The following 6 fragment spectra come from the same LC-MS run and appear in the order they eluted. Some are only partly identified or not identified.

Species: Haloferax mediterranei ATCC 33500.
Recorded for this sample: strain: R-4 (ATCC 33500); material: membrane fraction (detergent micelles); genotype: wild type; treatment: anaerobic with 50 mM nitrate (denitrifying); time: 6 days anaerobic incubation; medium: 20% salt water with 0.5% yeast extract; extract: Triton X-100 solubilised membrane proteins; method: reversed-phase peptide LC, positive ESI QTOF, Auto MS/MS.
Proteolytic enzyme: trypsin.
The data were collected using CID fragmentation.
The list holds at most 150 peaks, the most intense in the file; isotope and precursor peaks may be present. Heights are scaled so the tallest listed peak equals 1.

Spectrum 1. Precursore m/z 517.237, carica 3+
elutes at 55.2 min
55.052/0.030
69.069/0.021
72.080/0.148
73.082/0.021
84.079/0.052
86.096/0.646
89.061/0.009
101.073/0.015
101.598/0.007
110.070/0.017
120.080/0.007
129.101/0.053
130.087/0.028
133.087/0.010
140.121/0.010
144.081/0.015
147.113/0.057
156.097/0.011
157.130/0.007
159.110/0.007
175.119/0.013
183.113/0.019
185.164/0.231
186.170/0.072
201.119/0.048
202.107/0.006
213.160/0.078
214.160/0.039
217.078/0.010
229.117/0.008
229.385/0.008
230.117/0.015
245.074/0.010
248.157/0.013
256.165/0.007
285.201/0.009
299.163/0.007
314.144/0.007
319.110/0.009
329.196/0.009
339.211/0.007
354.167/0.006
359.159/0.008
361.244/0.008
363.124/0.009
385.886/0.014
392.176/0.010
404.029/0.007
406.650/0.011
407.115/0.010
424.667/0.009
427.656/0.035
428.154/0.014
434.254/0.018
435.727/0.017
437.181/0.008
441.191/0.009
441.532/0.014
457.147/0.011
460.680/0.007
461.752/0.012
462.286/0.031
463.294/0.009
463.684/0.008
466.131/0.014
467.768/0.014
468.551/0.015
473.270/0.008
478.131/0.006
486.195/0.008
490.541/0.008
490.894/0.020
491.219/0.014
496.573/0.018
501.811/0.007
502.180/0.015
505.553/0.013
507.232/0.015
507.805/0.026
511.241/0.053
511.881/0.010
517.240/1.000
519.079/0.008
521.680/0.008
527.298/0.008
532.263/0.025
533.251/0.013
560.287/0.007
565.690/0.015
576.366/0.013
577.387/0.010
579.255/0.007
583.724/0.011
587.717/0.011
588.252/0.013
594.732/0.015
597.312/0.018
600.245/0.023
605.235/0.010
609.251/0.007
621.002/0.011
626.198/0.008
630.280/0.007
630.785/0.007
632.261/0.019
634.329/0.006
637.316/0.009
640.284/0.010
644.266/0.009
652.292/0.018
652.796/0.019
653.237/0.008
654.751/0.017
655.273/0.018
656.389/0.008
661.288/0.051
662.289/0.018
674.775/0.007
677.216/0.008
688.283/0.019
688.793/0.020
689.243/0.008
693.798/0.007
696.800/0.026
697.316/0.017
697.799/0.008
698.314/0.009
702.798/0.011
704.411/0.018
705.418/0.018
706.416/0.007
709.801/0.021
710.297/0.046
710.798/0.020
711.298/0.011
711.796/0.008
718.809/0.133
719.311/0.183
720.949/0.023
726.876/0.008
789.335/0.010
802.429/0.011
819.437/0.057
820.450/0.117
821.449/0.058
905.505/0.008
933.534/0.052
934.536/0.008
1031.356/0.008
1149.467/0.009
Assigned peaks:
147.113  y1 +K
434.254  y4 +TSV
299.163  y5^2 +Y
532.263  y9^2
661.288  y11^2 +EE
718.809  y12^2 +D
229.117  b2 +ID
588.252  b5 +EET
129.101  y1-H2O
130.087  y1-NH3
652.292  y11-H2O^2
709.801  y12-H2O^2
710.297  y12-NH3^2
511.241  parent-H2O^3
517.240  parent^3
72.080  imm(V)
86.096  imm(L/I)
73.082  imm(V) M+1
652.796  y11-H2O^2 M+1
710.798  y12-NH3^2 M+1
711.298  y12-NH3^2 M+2
711.796  y12-NH3^2 M+3
719.311  y12^2 M+1
Match: IDEETVEVYTSVK plus a calcium ion in place of two protons (+37.947 Da), site not determined
Probability correct: 90%

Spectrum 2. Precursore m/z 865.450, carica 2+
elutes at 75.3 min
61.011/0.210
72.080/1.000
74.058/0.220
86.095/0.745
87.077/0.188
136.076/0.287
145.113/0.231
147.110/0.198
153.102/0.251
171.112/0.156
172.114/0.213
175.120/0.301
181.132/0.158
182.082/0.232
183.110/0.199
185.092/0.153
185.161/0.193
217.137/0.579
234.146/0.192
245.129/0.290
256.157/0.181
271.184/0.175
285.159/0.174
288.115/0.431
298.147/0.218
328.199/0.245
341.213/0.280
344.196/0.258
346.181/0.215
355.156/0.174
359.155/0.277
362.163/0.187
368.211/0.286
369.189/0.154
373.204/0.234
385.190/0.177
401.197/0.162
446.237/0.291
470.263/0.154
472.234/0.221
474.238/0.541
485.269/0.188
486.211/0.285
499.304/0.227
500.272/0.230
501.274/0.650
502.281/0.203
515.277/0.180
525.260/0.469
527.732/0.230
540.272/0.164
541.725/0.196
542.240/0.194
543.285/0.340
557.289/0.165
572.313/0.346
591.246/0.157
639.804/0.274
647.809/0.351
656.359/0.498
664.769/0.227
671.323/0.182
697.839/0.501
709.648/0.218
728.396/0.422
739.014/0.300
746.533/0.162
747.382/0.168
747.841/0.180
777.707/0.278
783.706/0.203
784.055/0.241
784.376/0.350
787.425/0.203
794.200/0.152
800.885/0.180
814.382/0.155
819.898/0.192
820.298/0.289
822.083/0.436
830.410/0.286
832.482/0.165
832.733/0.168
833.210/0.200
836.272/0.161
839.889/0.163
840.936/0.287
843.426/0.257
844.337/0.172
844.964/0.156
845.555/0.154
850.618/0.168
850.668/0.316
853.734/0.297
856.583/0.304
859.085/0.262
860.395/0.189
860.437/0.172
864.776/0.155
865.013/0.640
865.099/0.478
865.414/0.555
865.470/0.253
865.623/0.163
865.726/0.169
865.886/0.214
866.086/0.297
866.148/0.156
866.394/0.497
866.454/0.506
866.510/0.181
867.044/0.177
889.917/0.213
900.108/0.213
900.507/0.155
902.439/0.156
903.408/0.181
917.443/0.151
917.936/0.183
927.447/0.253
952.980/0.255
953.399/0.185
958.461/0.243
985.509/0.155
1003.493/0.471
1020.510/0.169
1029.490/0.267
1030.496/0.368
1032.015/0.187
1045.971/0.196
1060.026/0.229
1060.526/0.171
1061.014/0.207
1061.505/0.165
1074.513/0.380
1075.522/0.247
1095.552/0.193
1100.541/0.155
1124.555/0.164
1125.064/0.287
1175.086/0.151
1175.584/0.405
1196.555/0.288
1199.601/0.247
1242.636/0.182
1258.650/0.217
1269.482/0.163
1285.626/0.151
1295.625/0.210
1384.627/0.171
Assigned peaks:
147.110  y1 +K
234.146  y2 +S
787.425  y7
902.439  y8 +S[Formyl]
1003.493  y9 +T
1074.513  y10 +A
1258.650  y12 +AL
288.115  b3 +ASE
401.197  b4 +I
472.234  b5 +A
543.285  b6 +A
656.359  b7 +L
525.260  b6-H2O
72.080  imm(V)
86.095  imm(L/I)
1075.522  y10 M+1
Match: ASEIAALATS[Formyl]PDELVSK
Probability correct: 25%
Not ruled out: ASEIAALAT[Formyl]SPDELVSK - 10%
The peaks do not settle the modification site.

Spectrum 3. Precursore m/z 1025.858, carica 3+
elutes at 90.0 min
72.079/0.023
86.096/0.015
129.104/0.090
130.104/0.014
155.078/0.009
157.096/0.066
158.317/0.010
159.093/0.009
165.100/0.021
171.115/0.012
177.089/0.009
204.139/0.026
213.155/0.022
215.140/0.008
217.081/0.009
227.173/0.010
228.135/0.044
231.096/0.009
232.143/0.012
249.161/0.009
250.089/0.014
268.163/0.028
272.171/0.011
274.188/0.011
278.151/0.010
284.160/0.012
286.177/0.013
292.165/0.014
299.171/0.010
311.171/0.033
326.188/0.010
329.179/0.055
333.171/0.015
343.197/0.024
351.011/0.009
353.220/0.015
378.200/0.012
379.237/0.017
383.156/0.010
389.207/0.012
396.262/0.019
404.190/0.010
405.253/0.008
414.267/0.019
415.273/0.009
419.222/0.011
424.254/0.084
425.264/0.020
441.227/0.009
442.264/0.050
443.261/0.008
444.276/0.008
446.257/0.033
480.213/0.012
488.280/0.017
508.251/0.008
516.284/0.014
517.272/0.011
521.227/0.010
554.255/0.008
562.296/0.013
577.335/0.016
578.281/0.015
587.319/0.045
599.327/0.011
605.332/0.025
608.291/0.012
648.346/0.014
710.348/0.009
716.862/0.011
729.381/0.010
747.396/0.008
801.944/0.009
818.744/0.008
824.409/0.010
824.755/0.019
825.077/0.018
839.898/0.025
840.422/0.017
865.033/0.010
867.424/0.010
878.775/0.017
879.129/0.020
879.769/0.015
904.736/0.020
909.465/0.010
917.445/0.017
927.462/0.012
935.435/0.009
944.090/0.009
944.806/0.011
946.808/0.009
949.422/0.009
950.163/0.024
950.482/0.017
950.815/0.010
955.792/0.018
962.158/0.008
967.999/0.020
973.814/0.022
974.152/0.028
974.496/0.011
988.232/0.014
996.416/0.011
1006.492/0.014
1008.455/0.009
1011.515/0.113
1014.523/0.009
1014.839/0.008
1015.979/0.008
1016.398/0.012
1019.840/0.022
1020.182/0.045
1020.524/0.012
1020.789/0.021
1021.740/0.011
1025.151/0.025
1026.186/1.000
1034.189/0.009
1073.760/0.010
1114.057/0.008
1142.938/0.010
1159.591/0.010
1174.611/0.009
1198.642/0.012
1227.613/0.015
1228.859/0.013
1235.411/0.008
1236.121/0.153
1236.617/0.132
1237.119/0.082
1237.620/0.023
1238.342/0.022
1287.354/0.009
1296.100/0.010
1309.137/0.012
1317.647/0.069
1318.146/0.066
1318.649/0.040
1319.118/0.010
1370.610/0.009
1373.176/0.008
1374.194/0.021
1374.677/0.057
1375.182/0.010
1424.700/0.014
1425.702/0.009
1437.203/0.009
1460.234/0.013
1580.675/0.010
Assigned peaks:
333.171  y3 +EGK
446.257  y4 +L
729.381  y7 +PAD
1236.121  y23^2
1317.647  y24^2 +Y
1374.194  y25^2 +L
1424.700  y26^2 +T
1460.234  y27^2 +A
157.096  b2 +GV
228.135  b3 +A
329.179  b4 +T
442.264  b5 +L
605.332  b6 +Y
648.346  b12^2
1114.057  y21-H2O^2
1227.613  y23-NH3^2
1309.137  y24-NH3^2
311.171  b4-H2O
424.254  b5-H2O
587.319  b6-H2O
129.104  a2
414.267  a5
577.335  a6
1019.840  parent-H2O^3
215.140  int TL
231.096  int ET
268.163  int ATL-H2O
286.177  int ATL
378.200  int TLY
72.079  imm(V)
86.096  imm(L/I)
415.273  a5 M+1
1020.182  parent-H2O^3 M+1
1020.524  parent-H2O^3 M+2
1236.617  y23^2 M+1
1237.119  y23^2 M+2
1237.620  y23^2 M+3
1318.146  y24^2 M+1
1318.649  y24^2 M+2
Match: GVATLYPETIHIVTLADTGVEKPADLEGK with a calcium ion in place of two protons (+37.947 Da) (unlocalised)
Probability correct: 40%

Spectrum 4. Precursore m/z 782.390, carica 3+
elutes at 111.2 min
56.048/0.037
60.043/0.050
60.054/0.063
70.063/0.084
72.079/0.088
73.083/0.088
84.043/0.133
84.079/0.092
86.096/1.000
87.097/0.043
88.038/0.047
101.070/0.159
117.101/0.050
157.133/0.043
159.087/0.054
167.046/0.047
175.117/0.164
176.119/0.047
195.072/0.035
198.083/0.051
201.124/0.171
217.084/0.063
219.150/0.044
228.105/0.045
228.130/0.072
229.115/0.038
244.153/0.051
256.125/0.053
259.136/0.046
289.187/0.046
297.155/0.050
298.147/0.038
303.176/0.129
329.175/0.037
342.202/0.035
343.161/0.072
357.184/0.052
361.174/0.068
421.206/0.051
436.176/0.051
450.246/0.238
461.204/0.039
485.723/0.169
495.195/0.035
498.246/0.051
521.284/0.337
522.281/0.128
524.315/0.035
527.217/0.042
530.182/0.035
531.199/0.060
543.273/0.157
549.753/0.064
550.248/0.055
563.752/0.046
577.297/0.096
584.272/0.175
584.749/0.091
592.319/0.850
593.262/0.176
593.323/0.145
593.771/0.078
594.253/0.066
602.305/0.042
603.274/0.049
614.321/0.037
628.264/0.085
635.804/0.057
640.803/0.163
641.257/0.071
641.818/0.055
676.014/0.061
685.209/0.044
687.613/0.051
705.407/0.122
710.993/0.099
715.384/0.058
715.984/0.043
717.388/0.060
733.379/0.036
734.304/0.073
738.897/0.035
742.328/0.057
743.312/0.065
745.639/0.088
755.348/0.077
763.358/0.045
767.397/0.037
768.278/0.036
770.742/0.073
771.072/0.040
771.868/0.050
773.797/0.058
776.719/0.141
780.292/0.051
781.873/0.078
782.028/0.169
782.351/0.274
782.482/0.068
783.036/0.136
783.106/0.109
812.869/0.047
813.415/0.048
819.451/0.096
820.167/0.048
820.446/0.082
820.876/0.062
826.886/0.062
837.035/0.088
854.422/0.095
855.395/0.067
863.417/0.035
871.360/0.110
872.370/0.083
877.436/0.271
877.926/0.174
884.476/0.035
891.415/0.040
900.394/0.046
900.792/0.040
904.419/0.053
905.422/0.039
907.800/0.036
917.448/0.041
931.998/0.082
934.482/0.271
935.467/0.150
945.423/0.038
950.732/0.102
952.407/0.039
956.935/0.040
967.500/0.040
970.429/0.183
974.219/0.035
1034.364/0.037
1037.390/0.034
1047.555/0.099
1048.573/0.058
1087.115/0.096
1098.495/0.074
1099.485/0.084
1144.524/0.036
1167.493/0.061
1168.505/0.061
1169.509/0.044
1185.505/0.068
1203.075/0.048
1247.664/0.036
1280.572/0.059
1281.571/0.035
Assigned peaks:
175.117  y1 +R
303.176  y2 +Q
450.246  y3 +F
521.284  y4 +A
592.319  y5 +A
705.407  y6 +I
819.451  y7 +N
934.482  y8 +D
1047.555  y9 +L
1247.664  y11 +SL
742.328  b6
871.360  b7 +E
436.176  b7^2
970.429  b8 +V
485.723  b8^2
1098.495  b9 +Q
549.753  b9^2
1185.505  b10 +S
593.262  b10^2
820.876  b14^2
877.436  b15^2 +I
917.448  y8-NH3
952.407  b8-H2O
1167.493  b10-H2O
584.749  b10-NH3^2
1280.572  b11-H2O
640.803  b11-H2O^2
755.348  b13-NH3^2
904.419  b16-NH3^2
776.719  parent-NH3^3
201.124  int SL
342.202  int LLD
343.161  int LDN
72.079  imm(V)
84.043  imm(E-H2O)
86.096  imm(L/I)
88.038  imm(D)
101.070  imm(Q)
176.119  y1 M+1
593.323  y5 M+1
872.370  b7 M+1
1168.505  b10-H2O M+1
1169.509  b10-H2O M+2
1281.571  b11-H2O M+1
Match: [Carbamyl]-EEFHGVEVQSLLDNIAAFQR
Probability correct: 50%

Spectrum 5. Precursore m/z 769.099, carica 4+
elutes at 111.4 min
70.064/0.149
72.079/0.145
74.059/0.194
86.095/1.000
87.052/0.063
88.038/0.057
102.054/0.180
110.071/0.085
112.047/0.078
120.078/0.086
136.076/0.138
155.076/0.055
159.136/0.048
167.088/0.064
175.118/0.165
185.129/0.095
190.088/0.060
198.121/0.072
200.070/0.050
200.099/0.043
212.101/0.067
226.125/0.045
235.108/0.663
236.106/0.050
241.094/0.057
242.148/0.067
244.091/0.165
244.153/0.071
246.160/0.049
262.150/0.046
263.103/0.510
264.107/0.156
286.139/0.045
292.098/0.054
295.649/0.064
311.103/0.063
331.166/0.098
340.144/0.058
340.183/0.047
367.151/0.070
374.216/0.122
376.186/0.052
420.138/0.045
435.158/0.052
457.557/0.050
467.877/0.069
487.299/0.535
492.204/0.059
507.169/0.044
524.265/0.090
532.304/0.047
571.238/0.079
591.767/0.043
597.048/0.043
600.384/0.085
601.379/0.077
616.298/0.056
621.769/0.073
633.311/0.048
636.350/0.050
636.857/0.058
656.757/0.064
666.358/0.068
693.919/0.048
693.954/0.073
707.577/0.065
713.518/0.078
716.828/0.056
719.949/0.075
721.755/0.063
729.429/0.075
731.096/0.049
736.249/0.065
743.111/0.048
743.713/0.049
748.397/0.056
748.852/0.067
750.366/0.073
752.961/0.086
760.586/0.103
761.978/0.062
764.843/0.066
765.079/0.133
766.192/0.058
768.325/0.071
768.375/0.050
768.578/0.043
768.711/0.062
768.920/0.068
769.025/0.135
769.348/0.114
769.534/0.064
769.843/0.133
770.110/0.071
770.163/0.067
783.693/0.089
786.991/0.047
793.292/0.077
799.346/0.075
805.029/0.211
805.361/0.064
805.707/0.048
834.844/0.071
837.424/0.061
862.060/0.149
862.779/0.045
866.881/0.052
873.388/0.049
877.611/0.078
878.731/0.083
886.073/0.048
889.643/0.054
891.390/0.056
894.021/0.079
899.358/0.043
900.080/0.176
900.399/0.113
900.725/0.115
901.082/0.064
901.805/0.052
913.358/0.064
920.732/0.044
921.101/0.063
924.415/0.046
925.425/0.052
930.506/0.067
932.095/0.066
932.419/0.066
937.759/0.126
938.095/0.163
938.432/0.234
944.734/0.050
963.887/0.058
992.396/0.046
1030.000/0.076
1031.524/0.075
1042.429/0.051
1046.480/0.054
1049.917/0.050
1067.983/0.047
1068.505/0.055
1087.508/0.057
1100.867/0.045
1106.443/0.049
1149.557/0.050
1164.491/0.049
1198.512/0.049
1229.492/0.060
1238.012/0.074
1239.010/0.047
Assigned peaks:
175.118  y1 +R
246.160  y2 +A
374.216  y3 +Q
487.299  y4 +L
244.153  y4^2
600.384  y5 +I
729.429  y6 +E
930.506  y8 +SN
805.029  y20^3
900.080  y23^3 +DGL
937.759  y24^3 +L
263.103  b2 +DF
376.186  b3 +L
1198.512  y20-NH3^2
1164.491  b20-NH3^2
88.038  a1
235.108  a2
764.843  parent-NH3^4
185.129  int AL
242.148  int LQ
244.091  int NE
286.139  int LDG
435.158  int GLPE[Cation:Ca]
70.064  imm(P)
74.059  imm(T)
86.095  imm(L/I)
102.054  imm(E)
110.071  imm(H)
120.078  imm(F)
136.076  imm(Y)
264.107  b2 M+1
805.361  y20^3 M+1
938.095  y24^3 M+1
938.432  y24^3 M+2
Match: DFLDGLPEALEEYHDM[Oxidation]ITSNEILQAR + a calcium ion in place of two protons (+37.947 Da) (site open)
Probability correct: 40%

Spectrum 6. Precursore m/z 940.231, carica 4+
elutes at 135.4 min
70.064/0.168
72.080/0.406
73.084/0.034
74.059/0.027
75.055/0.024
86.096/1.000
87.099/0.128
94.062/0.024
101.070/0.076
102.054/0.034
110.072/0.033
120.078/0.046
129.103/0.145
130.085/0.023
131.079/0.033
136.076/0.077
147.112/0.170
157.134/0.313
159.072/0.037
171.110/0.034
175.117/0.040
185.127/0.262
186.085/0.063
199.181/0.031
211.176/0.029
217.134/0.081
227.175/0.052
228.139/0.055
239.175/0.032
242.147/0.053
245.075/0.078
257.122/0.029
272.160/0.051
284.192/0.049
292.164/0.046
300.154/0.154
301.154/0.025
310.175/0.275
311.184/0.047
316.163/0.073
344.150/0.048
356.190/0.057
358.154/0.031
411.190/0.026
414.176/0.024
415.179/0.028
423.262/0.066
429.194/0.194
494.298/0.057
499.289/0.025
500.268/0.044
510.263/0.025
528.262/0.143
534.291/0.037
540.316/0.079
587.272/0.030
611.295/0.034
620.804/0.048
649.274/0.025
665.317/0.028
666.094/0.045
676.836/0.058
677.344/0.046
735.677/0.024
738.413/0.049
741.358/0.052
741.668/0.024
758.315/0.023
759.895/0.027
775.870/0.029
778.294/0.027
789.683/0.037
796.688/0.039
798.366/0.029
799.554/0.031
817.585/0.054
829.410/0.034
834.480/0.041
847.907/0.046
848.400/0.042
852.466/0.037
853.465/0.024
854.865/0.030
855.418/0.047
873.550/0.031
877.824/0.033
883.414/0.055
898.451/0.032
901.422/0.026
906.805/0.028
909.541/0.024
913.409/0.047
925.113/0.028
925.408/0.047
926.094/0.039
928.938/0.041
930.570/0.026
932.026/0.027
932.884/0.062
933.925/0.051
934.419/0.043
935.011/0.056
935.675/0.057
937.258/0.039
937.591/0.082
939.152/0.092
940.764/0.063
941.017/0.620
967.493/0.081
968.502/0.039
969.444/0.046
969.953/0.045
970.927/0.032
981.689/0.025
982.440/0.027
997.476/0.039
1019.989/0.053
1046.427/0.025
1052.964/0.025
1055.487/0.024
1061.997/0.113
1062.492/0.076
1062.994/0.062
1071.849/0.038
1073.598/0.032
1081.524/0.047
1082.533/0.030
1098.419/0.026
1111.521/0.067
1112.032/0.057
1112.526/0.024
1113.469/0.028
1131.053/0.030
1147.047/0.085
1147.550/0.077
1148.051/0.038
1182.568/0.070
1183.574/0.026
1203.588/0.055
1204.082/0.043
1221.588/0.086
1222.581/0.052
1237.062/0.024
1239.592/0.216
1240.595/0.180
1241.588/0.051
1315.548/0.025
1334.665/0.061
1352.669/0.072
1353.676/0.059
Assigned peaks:
147.112  y1 +K
74.059  y1^2
310.175  y2 +Y
423.262  y3 +L
494.298  y4 +A
738.413  y6 +PF
852.466  y7 +N
967.493  y8 +D
1081.524  y9 +N
1182.568  y10 +T
1239.592  y11 +G
1352.669  y12 +I
676.836  y12^2
185.127  b2 +AL
300.154  b3 +D
429.194  b4 +E
528.262  b5 +V
758.315  b7 +N[Deamidated]D
933.925  b16^2
969.444  b17^2 +A
1061.997  b19^2 +GQ
1111.521  b20^2 +V
1147.047  b21^2 +A
1203.588  b22^2 +L
129.103  y1-H2O
130.085  y1-NH3
292.164  y2-H2O
1221.588  y11-H2O
611.295  y11-H2O^2
1334.665  y12-H2O
759.895  y14-H2O^2
411.190  b4-H2O
510.263  b5-H2O
1315.548  b12-H2O
925.408  b16-NH3^2
1052.964  b19-H2O^2
157.134  a2
272.160  a3
500.268  a5
171.110  int VA
186.085  int GQ
227.175  int LI
242.147  int IAG
245.075  int DE
257.122  int AGQ
316.163  int PFA
356.190  int AGQV
534.291  int LKEY
70.064  imm(P)
72.080  imm(V)
86.096  imm(L/I)
101.070  imm(Q)
102.054  imm(E)
120.078  imm(F)
136.076  imm(Y)
73.084  imm(V) M+1
87.099  imm(L/I) M+1
301.154  b3 M+1
677.344  y12^2 M+1
853.465  y7 M+1
934.419  b16^2 M+1
968.502  y8 M+1
969.953  b17^2 M+1
1062.492  b19^2 M+1
1062.994  b19^2 M+2
1082.533  y9 M+1
1112.032  b20^2 M+1
1112.526  b20^2 M+2
1147.550  b21^2 M+1
1148.051  b21^2 M+2
1183.574  y10 M+1
1204.082  b22^2 M+1
1240.595  y11 M+1
1241.588  y11 M+2
1353.676  y12 M+1
Match: ALDEVN[Deamidated]DGFEELKEYIAGQVALIGTNDNPFALYK
Probability correct: 70%